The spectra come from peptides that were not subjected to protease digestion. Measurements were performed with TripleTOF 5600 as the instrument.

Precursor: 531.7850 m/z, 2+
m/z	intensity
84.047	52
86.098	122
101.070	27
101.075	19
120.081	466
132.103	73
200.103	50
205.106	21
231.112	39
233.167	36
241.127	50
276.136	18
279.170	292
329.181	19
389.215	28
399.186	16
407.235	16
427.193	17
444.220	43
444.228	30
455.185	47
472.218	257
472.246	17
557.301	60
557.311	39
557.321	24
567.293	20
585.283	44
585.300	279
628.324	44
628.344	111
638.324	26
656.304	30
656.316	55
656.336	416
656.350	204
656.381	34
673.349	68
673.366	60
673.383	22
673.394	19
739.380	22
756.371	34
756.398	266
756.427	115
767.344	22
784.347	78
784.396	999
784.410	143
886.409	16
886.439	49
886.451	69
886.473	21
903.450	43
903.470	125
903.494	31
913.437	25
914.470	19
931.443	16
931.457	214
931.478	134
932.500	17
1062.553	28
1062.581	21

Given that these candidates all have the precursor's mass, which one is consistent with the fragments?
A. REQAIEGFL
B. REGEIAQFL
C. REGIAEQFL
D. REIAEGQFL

Candidate B, REGEIAQFL. Matched b and y ions per candidate: 4 for A, 8 for B, 6 for C and 6 for D.

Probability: 99%
Peaks accounted for: y1+ 132.10, y2+ 279.17, y3+ 407.24, b4+ 472.22, b5+ 585.30, b6+ 656.34, b7+ 784.40, b8+ 931.46, b4-NH3+ 455.19, b5-H2O+ 567.29, b6-H2O+ 638.32, b8-H2O+ 913.44, a4+ 444.22, a5+ 557.30, a6+ 628.34, a7+ 756.40, a8+ 903.47, precursor+ 1062.55, int(AQ) 200.10, int(QF) 276.14, Imm-L/I 86.10, Imm-Q 101.07, Imm-F 120.08